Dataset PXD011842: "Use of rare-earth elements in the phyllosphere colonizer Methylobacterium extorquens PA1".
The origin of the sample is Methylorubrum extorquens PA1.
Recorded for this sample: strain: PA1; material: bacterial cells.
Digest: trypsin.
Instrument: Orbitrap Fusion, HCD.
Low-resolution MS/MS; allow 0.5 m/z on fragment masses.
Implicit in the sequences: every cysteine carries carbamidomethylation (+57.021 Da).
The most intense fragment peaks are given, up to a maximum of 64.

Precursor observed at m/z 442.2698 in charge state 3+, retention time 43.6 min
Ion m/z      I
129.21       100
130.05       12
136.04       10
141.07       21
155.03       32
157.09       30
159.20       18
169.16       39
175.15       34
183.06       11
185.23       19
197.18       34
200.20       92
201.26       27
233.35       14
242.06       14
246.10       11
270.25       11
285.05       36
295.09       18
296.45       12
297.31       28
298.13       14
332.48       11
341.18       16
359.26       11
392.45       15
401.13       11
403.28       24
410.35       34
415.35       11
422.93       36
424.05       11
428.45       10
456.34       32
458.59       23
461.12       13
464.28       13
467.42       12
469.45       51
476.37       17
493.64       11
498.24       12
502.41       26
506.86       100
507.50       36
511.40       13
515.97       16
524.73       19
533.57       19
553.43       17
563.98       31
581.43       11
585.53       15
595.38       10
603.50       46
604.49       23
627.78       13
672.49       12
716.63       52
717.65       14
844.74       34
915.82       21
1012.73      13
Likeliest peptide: AGALPAKLTVVER
Estimated probability: 99%
Modified residues: none
Explained intensity: 47%
Bond coverage: 12 of 12
Protein match: Protein translocase subunit SecD (secD, A0A1S1P3C0)
Location: 344-356
Protein's organism: Methylorubrum extorquens
Precursor neutral mass: 1323.788 Da
Labelled peaks:
129.21: b2
506.86: y9++
200.20: b3
716.63: y6
603.50: y5
422.93: y7++
175.15: y1
844.74: y7
410.35: b5
502.41: y4
403.28: y3
458.59: y8++
604.49: y5 isotope
915.82: y8
585.53: y5-H2O
717.65: y6 isotope
1012.73: y9
511.40: b11++
627.78: y12++
296.45: b7-H2O++